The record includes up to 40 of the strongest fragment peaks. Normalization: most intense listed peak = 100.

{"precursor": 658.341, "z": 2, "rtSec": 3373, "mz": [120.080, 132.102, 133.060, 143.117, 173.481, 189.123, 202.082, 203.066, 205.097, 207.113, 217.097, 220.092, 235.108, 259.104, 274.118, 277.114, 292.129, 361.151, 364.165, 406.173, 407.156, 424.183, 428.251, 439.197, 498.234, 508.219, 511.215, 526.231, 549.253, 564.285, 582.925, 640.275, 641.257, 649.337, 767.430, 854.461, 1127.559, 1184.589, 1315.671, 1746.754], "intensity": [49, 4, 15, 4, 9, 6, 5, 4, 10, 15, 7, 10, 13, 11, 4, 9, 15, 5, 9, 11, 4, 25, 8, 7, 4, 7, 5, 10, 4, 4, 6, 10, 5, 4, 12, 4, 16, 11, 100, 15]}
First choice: KALDPEISSGEGL
Match probability: 0.90
PTMs: none | Formula: C56H94N14O22 | Calculated mass: 1314.6667 Da | Matched intensity: 37% | Bonds covered: 5 of 12 | From protein: Desmocollin-1 (DSC1, Q08554) | Precursor neutral mass: 1314.667 Da
Annotated peaks: precursor = 1315.671; b11 = 1127.559; b7 = 767.430; b12 = 1184.589; b4 = 428.251; y2 = 189.123; y6 = 549.253; precursor-18^2 = 649.337; b8 = 854.461; y1 = 132.102; b11^2 = 564.285

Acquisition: Species sampled: Homo sapiens. Conditions of this sample: run type: fraction series; strain: SK-N-MC expressing HLA-A*02:01; material: cells; health: Ewing sarcoma; treatment: untreated; extract: HLA class I peptides (bb7.2 immunoprecipitation); fraction: 5. No protease step here; the peptides were measured undigested. Spectra were acquired on Orbitrap Fusion.